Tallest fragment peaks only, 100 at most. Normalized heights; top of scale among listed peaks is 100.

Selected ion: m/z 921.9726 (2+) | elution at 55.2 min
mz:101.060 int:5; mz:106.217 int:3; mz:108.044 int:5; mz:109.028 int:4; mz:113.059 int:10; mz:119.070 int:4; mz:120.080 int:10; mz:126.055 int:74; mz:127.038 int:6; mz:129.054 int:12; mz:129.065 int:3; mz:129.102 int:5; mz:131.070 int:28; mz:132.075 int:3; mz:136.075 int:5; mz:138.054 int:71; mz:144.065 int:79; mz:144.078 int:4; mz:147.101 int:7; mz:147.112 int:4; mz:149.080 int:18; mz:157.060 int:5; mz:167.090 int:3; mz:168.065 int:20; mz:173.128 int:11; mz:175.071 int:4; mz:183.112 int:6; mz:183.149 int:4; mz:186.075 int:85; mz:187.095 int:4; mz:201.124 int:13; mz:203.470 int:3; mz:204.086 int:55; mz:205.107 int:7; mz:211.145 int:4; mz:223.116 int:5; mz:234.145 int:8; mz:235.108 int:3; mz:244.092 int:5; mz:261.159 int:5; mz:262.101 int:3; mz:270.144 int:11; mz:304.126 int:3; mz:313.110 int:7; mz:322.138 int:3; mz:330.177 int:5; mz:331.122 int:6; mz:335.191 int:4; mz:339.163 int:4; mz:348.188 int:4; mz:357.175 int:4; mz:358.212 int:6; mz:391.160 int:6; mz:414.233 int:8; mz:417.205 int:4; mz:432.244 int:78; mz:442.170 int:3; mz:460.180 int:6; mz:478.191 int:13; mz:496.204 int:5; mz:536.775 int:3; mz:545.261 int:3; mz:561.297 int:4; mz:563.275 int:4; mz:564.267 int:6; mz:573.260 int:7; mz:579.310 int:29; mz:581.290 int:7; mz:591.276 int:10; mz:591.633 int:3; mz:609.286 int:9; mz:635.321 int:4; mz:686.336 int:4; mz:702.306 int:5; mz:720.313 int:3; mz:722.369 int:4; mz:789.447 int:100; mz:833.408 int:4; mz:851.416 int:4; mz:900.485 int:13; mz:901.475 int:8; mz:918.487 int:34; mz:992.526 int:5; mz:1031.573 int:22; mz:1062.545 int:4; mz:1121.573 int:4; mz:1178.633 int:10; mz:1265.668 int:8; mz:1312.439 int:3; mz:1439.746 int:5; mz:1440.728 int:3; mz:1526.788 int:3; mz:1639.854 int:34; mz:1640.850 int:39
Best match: ISSSSFIEPIFPTSK, carrying O-linked sugar of composition HexNAc1 (+203.079 Da) at an undetermined site
Estimated confidence: probable, 90%
Labelled peaks: y1 147.112, y2 234.145, y3 335.191, y4 432.244, y5 579.310, y7 789.447, y8 918.487, y9 1031.573, y10 1178.633, y11 1265.668, y13 1439.746, y14 1526.788, b2 201.124, b6 609.286, b7 722.369, b8 851.416, y1-H2O 129.102, y4-H2O 414.233, y5-H2O 561.297, y8-H2O 900.485, y8-NH3 901.475, b2-H2O 183.112, b3-H2O 270.144, b4-H2O 357.175, b6-H2O 591.276, b8-H2O 833.408, a2 173.128, a6 581.290, ox HexNAc fragment 138.054, ox HexNAc fragment 144.065, ox HexNAc-2H2O 168.065, ox HexNAc-H2O 186.075, ox HexNAc 204.086, Y0 1639.854, int SS-H2O 157.060, int SS 175.071, int PI-CO 183.149, int PI 211.145, int SF 235.108, int SSS-H2O 244.092, int FI 261.159, int SSS 262.101, int SSF-H2O 304.126, int SSF 322.138, int SFI 348.188, int PIF 358.212, F immonium 120.080, Y0 isotope 1640.850

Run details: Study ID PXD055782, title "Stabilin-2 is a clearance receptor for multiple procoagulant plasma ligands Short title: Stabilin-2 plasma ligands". Origin (species): Homo sapiens. The sample: material: cultured cells incubated with human plasma; treatment: human plasma and biotin (TurboID proximity labeling); extract: streptavidin pull-down of biotinylated proteins. The protein sample was treated with trypsin for digestion. MS/MS on Q Exactive, fragmentation by HCD.